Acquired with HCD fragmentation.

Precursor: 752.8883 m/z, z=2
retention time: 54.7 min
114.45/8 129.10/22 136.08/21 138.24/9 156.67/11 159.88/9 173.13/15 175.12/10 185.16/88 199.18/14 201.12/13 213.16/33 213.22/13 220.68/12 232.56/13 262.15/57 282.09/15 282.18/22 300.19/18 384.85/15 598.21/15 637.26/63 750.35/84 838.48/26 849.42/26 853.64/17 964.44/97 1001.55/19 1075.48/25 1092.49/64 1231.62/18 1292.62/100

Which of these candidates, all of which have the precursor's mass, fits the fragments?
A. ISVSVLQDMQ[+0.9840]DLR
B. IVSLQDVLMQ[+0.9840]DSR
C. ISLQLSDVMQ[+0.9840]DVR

Candidate B, IVSLQDVLMQ[+0.9840]DSR. Per candidate, the matched b and y ions number 3 for A, 10 for B and 2 for C.

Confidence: secure
Fragment ions:
  1292.62 y11+
  964.44 y8+
  185.16 a2+
  750.35 y6+
  1092.49 y9+
  637.26 y5+
  262.15 y2+
  213.16 b2+
  849.42 y7+
  1075.48 y9-NH3+
  282.18 b3-H2O+
  300.19 b3+
  173.13 internal SL-CO
  201.12 internal SL
  175.12 y1+